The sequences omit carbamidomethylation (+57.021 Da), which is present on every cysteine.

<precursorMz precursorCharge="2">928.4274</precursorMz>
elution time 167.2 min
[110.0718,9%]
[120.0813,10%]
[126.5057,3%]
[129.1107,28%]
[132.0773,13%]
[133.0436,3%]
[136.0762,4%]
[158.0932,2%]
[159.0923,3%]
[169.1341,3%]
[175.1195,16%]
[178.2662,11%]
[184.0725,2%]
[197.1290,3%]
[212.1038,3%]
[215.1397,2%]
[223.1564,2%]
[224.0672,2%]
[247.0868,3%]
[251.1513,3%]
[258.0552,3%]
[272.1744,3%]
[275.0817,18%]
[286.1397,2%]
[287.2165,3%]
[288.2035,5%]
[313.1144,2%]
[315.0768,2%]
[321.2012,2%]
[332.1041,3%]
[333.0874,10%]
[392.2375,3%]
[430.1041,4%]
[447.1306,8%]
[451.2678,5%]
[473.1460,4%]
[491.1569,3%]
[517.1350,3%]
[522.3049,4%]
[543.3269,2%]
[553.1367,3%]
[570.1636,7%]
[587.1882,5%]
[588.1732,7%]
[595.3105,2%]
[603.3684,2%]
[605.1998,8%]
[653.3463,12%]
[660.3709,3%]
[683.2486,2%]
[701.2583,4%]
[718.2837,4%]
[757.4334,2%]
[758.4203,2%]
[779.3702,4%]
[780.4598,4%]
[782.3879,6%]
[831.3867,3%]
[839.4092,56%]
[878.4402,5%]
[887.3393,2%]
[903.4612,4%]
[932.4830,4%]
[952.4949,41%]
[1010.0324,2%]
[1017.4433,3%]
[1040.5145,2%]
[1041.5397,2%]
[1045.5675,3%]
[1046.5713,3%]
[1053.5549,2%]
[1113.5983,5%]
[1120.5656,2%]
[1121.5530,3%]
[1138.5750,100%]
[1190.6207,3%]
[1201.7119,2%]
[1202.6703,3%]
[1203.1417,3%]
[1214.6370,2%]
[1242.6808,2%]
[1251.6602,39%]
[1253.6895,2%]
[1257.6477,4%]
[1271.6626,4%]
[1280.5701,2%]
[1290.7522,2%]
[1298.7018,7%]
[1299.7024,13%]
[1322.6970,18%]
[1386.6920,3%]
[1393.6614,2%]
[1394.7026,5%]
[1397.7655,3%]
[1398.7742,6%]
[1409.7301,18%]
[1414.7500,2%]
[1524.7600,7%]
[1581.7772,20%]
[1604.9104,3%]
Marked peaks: 133.0436 imm. C(cam) | 136.0762 imm. Y | 158.0932 y1-NH3 | 159.0923 imm. W | 175.1195 y1 | 247.0868 a2 | 258.0552 b2-NH3 | 275.0817 b2 | 288.2035 y2 | 315.0768 b3-NH3 | 332.1041 b3 | 333.0874 int. CGD | 430.1041 b4-NH3 | 447.1306 b4 | 451.2678 y3 | 517.1350 b5-NH3 | 522.3049 y4 | 587.1882 b6-H2O | 588.1732 b6-NH3 | 605.1998 b6 | 653.3463 y5 | 701.2583 b7-NH3 | 718.2837 b7 | 782.3879 y6 | 839.4092 y7 | 887.3393 b8-NH3 | 952.4949 y8 | 1017.4433 b9 | 1120.5656 y9-H2O | 1121.5530 y9-NH3 | 1138.5750 y9 | 1251.6602 y10 | 1322.6970 y11 | 1409.7301 y12 | 1524.7600 y13 | 1581.7772 y14
ID: NCGDSAIWLGEMAYLR (prob. 99%)
PTMs: only the fixed ones; Elemental formula: C80H122N22O25S2; Theoretical neutral mass: 1854.8393 Da; Precursor error: +0.5 ppm; Intensity explained: 63%; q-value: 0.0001; Source protein: Exopolysaccharide polymerization protein (pssK, Q2K5A5); Position in protein: 41-56; Precursor neutral mass: 1854.840 Da; Order not shown by the fragments: N1-C2

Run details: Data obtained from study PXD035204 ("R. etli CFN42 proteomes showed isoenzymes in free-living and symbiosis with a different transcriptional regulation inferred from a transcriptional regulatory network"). The sample comes from Rhizobium etli CFN 42. Recorded for this sample: strain: CFN42; material: free-living cells; setting: free-living culture; time: 6 h growth; medium: minimal medium with ammonium chloride and succinate. The sample was digested using trypsin. The instrument was LTQ, and the fragmentation method was HCD.